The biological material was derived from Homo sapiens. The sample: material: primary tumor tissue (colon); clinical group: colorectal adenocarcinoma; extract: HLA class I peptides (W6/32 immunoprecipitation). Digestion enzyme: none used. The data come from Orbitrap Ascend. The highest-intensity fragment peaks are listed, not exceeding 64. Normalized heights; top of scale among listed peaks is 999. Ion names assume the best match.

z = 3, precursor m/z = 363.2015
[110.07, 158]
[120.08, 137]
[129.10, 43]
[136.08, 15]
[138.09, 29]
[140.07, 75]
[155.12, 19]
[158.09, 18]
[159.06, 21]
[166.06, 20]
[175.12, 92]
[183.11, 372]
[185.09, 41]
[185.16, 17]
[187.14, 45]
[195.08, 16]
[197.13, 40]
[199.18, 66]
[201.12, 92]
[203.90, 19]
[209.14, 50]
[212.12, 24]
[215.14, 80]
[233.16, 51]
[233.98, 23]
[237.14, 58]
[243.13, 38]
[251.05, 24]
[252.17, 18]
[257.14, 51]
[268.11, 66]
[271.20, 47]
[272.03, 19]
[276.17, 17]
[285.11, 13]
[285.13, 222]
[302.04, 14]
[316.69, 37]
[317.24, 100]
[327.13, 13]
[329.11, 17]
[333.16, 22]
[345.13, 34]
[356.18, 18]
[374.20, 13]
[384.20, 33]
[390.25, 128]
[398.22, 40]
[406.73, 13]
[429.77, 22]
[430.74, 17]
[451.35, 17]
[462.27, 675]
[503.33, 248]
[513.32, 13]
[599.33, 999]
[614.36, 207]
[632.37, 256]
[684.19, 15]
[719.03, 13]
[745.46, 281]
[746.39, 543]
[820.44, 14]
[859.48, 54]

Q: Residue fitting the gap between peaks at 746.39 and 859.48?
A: The gap is 113.09, which matches leucine or isoleucine (L/I), residue mass 113.08.

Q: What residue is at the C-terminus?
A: The residue is arginine (R).

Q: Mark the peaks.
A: 599.33 = y5, 462.27 = y4, 746.39 = y6, 285.13 = internal-FH, 110.07 = imm H, 120.08 = imm F, 201.12 = a2, 175.12 = y1, 237.14 = internal-HV, 859.48 = y7, 257.14 = internal-FH-CO, 209.14 = internal-HV-CO, 398.22 = internal-IFH, 384.20 = internal-FHV, 158.09 = y1-NH3, 276.17 = y2

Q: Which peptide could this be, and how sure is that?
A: EVIFHVSTR [almost certain, 99%]
Probable second peptide in the scan: ETLLEISKR, 3+, precursor 363.55. Ions: 390.25 = y3, 503.33 = y4, 632.37 = y5, 745.46 = y6